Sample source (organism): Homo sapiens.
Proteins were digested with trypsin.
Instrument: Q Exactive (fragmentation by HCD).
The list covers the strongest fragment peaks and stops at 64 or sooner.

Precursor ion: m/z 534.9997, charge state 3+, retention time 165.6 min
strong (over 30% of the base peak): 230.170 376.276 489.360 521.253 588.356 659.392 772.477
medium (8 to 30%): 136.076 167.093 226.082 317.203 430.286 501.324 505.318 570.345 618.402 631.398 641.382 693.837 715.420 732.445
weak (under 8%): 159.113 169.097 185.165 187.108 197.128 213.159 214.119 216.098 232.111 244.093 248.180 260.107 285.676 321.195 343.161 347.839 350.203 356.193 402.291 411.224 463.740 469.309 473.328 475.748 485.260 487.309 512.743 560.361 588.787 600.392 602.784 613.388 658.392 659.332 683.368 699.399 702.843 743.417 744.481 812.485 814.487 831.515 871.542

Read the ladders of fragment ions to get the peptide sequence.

The neutral mass is 1601.977 Da for the 3+ precursor at m/z 534.9997.

y series, read from the C-terminus, beginning at water plus a proton (19.018):
y1 376.276: +357.258 = K(+229.16)
y2 489.360: +113.084 = L/I
y3 618.402: +129.042 = E
y4 732.445: +114.043 = N
y5 831.515: +99.070 = V
Interval from the last y ion to the full peptide (MH+): 771.47 = an unresolved gap

In the b series, reading runs from the N-terminus and begins at a proton (1.007):
b1 317.203: +316.196 = S with the terminal +229.16
b2 430.286: +113.083 = L/I
b3 501.324: +71.038 = A
b4 588.356: +87.032 = S
b5 659.392: +71.036 = A
b6 772.477: +113.085 = L/I
b7 871.542: +99.065 = V

Record: peptide [TMT6plex]-SIASAIVNELK[TMT6plex], matched; mass 1601.976 Da, calculated. Caveat: nothing in these steps tells L from I.

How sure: confident, 99%
Annotation:
376.276 → y(1)
489.360 → y(2)
618.402 → y(3)
732.445 → y(4)
831.515 → y(5)
317.203 → b(1)
430.286 → b(2)
501.324 → b(3)
588.356 → b(4)
659.392 → b(5)
772.477 → b(6)
871.542 → b(7)
600.392 → y(3)-H2O
715.420 → y(4)-NH3
814.487 → y(5)-NH3
570.345 → b(4)-H2O
641.382 → b(5)-H2O
402.291 → a(2)
473.328 → a(3)
560.361 → a(4)
631.398 → a(5)
744.481 → a(6)
185.165 → int IV-CO
213.159 → int IV
214.119 → int VN
216.098 → int NE-CO
226.082 → int NE-H2O
244.093 → int NE
343.161 → int VNE
230.170 → whole tag